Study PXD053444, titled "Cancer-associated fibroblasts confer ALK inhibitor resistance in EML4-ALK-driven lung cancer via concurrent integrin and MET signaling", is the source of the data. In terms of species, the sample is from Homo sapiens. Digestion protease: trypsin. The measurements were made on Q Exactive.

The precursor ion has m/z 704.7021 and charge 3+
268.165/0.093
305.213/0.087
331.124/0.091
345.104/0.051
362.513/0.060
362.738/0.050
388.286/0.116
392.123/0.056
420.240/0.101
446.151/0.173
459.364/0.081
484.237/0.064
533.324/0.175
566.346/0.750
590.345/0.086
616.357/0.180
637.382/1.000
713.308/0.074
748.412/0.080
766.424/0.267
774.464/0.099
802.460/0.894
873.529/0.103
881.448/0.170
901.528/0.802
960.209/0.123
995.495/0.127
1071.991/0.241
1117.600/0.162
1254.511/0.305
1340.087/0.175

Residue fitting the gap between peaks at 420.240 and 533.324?
gap=113.084; residue=leucine or isoleucine (L/I); residue mass=113.084

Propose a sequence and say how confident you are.
[+304.2071]-DLTPAVTDNDEADK[+304.2071] - confident

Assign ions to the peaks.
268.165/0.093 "int. PAV"
305.213/0.087 "whole tag"
331.124/0.091 "int. TDN"
345.104/0.051 "int. DND"
362.513/0.060 "?"
362.738/0.050 "?"
388.286/0.116 "?"
392.123/0.056 "?"
420.240/0.101 "b1"
446.151/0.173 "int. TDND"
459.364/0.081 "?"
484.237/0.064 "int. PAVTD"
533.324/0.175 "b2"
566.346/0.750 "y2"
590.345/0.086 "?"
616.357/0.180 "b3-H2O"
637.382/1.000 "y3"
713.308/0.074 "?"
748.412/0.080 "y4-H2O"
766.424/0.267 "y4"
774.464/0.099 "a5"
802.460/0.894 "b5"
873.529/0.103 "a6"
881.448/0.170 "y5"
901.528/0.802 "b6"
960.209/0.123 "?"
995.495/0.127 "y6"
1071.991/0.241 "?"
1117.600/0.162 "b8"
1254.511/0.305 "?"
1340.087/0.175 "?"

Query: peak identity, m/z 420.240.
m/z 420.240 = b1; the first residue (D), charge 1+.